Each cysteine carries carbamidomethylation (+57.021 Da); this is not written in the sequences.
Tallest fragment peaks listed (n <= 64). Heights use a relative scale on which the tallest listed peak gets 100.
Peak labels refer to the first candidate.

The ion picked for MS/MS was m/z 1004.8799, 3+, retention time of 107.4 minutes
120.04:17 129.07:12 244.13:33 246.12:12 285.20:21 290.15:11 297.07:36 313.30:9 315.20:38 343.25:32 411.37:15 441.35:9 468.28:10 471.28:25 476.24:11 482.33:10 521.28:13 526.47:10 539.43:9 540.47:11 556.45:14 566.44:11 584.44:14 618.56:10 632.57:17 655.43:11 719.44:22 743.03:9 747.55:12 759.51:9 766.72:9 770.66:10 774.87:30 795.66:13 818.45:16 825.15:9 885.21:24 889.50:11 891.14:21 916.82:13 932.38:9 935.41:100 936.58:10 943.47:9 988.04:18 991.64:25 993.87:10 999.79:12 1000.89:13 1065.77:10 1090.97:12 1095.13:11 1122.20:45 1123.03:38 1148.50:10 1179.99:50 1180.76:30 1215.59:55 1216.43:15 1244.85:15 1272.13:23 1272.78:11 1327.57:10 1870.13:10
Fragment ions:
632.57: y6
1244.85: y12
935.41: y18^2
991.64: y19^2 +I
1122.20: y22^2 +GGF
1179.99: y23^2 +D
1215.59: y24^2 +A
1272.13: y25^2 +L
891.14: y26^3 +Q
244.13: b3 +ADG
343.25: b4 +V
471.28: b5 +Q
584.44: b6 +L
655.43: b7 +A
885.21: b18^2
566.44: b6-H2O
315.20: a4
120.04: immonium F
Interpretation: ADGVQLADGGFIPSELVVWAAGVKGPAFLK, probability 90%
Mods: none
Formula: C141H218N34O39
Bonds covered: 10 of 29
Neutral mass: 3011.618 Da
Residues whose order the peaks leave open: A1-G3, G9-F11, P13-V18, W19-K24, G25-K30

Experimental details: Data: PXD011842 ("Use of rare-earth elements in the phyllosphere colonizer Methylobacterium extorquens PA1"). Biological source: Methylorubrum extorquens PA1. Sample details: strain: PA1; material: bacterial cells. Protease used: trypsin. Measured on Orbitrap Fusion (HCD). The fragment scans are low resolution (about ±0.5 m/z).